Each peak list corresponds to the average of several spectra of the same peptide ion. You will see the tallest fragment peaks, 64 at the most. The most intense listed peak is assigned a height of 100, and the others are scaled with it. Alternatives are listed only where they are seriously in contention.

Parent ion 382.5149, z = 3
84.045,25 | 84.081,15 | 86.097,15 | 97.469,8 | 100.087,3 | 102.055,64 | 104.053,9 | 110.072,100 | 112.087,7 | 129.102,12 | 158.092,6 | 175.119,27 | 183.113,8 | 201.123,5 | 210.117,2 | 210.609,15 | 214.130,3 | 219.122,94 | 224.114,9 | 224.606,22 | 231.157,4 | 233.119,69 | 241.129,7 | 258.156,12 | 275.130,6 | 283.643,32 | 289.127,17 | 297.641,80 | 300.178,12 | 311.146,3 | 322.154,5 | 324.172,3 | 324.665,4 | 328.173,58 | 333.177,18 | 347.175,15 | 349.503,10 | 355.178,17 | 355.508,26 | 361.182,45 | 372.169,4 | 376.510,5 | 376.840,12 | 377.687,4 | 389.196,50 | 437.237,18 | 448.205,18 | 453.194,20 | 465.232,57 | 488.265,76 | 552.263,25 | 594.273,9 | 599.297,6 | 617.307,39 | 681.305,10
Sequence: RGNHEVMM(ox)R, 80% / RGNHEVM(ox)MR, 15%
Positional isomers that this scan does not fully resolve.
Protein: Aconitate hydratase A (acnA, P25516)
Fragment assignments (best match): 110.072 Imm-H, 297.641 b5++, 488.265 y4-CH4SO+, 233.119 b4++, 102.055 Imm-E, 328.173 b3+, 465.232 b4+, 389.196 y3-CH4SO+, 361.182 parent-CH4SO+++, 617.307 y5-CH4SO+, 175.119 y1+, 552.263 y4+, 84.045 Imm-E-H2O, 224.606 b4-NH3++, 453.194 y3+, 437.237 a4+, 448.205 b4-NH3+, 289.127 b5-NH3++, 347.175 b6++, 300.178 a3+, 376.840 parent-NH3+++, 258.156 y2-CH4SO+, 681.305 y5+, 594.273 b5+, 104.053 Imm-M, 224.114 b4-H2O++, 112.087 Imm-R-NH3, 158.092 y1-NH3+, 376.510 parent-H2O+++, 322.154 y2+, 311.146 b3-NH3+, 214.130 b2+

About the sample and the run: The origin of the sample is Escherichia coli. Ion dissociation was performed by HCD.